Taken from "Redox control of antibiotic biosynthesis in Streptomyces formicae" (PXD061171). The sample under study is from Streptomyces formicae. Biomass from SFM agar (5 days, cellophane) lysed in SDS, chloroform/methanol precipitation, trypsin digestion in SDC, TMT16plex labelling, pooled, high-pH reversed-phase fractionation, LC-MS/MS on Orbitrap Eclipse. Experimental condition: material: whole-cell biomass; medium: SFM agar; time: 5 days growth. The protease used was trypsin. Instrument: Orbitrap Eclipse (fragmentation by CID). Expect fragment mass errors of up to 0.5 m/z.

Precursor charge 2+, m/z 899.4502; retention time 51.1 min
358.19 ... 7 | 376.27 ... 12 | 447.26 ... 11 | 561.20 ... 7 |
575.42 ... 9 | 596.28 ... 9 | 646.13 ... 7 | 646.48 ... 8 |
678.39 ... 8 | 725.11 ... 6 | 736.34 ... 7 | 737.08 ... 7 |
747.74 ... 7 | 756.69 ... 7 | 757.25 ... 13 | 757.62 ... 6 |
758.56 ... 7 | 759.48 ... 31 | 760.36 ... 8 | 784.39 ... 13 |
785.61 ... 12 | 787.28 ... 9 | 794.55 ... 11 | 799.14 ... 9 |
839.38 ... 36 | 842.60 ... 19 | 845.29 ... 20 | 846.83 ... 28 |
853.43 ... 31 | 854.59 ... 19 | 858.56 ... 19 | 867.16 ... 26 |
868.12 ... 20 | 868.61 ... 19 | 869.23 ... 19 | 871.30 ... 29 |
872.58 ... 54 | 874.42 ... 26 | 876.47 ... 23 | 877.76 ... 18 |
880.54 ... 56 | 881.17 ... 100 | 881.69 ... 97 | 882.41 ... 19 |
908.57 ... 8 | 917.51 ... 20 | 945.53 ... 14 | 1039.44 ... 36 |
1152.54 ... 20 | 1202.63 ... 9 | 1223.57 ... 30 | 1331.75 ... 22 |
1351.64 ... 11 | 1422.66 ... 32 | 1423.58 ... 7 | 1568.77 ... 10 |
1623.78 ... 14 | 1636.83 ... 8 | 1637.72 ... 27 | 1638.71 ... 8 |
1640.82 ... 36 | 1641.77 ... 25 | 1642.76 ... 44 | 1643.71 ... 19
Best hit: [+304.2071]-AAQAIGEQEEYER (99%)
Mods: a TMTpro tag on the N-terminus
Elemental formula: C70[13C]7H121N19[15N]2O28
Theoretical neutral mass: 1796.8865 Da
Share of listed intensity explained: 27%
Stretches of unproven order: G6-E7, Q8-E9, Y11-E12
Fragment annotation: 1039.44 (y8); 1422.66 (y12); 759.48 (b5); 853.43 (y6); 1223.57 (y10); 1331.75 (b10); 1152.54 (y9); 917.51 (a7); 854.59 (y6 M+1); 1623.78 (b12); 945.53 (b7); 376.27 (b1); 447.26 (b2); 1351.64 (y11); 1202.63 (b9); 575.42 (b3); 596.28 (y4); 646.48 (b4); 760.36 (b5 M+1); 1423.58 (y12 M+1)